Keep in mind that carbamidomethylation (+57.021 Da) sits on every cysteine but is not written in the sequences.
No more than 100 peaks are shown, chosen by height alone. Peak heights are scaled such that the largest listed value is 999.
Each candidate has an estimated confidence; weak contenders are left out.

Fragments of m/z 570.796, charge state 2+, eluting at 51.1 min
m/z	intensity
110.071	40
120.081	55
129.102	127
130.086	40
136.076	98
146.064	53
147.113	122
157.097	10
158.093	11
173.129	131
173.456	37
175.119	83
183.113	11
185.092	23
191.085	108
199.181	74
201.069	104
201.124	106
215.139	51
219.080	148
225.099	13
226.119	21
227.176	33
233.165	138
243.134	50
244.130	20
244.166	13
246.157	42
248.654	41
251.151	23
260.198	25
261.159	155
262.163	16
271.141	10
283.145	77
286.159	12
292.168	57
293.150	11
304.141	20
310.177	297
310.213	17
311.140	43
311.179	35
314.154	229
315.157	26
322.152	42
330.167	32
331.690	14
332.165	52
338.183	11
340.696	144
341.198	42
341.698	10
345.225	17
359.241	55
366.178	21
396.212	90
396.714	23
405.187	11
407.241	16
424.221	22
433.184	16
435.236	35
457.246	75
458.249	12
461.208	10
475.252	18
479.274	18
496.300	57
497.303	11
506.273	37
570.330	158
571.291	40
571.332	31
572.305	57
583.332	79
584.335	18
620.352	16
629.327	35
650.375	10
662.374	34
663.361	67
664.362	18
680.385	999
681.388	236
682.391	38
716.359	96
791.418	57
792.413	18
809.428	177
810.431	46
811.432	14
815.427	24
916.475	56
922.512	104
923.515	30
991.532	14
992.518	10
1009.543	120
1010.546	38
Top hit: MSLEPSHLAR (99%)
Modifications: none
Chemical formula: C48H81N15O15S
Theoretical neutral mass: 1139.5757 Da
Cleavages seen: 9 of 9
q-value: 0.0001
Protein: L-lysine 2,3-aminomutase (kamA, Q8RHX4)
Taxon: Fusobacterium nucleatum
Precursor neutral mass: 1139.577 Da
Explained peaks: 175.119 y1, 246.157 y2, 359.241 y3, 496.300 y4, 583.332 y5, 292.168 y5^2+, 680.385 y6, 340.696 y6^2+, 809.428 y7, 922.512 y8, 1009.543 y9, 219.080 b2, 332.165 b3, 461.208 b4, 158.093 y1-NH3, 479.274 y4-NH3, 662.374 y6-H2O, 663.361 y6-NH3, 331.690 y6-H2O^2+, 791.418 y7-H2O, 396.212 y7-H2O^2+, 991.532 y9-H2O, 992.518 y9-NH3, 201.069 b2-H2O, 314.154 b3-H2O, 191.085 a2, 157.097 int. PS-CO, 173.129 int. SL-CO, 183.113 int. SL-H2O, 185.092 int. PS, 201.124 int. SL, 215.139 int. LE-CO, 225.099 int. SH, 243.134 int. LE, 251.151 int. HL, 304.141 int. PSH-H2O, 322.152 int. PSH, 330.167 int. SLE, 338.183 int. SHL, 435.236 int. PSHL, 506.273 int. PSHLA, 110.071 immonium H, 315.157 b3-H2O isotope, 341.198 y6^2+ isotope, 341.698 y6^2+ 2nd isotope, 396.714 y7-H2O^2+ isotope, 497.303 y4 isotope, 584.335 y5 isotope, 664.362 y6-NH3 isotope, 681.388 y6 isotope, 682.391 y6 2nd isotope, 810.431 y7 isotope, 811.432 y7 2nd isotope, 923.515 y8 isotope, 1010.546 y9 isotope

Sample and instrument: The specimen is from Fusobacterium nucleatum subsp. nucleatum ATCC 23726. The study maps transcript 5' and 3' ends in Fusobacterium nucleatum and characterises FoxJ, a sigma E-dependent small RNA. Proteomics compared cells overexpressing FoxJ from a plasmid with empty-plasmid controls, by analysis of an excised SDS gel band and by label-free total proteome analysis. Conditions of this sample: strain: ATCC 23726; material: cells; genome: NZ_CP028109.1. Digestion: trypsin. Recorded with HCD fragmentation (instrument: Orbitrap Fusion).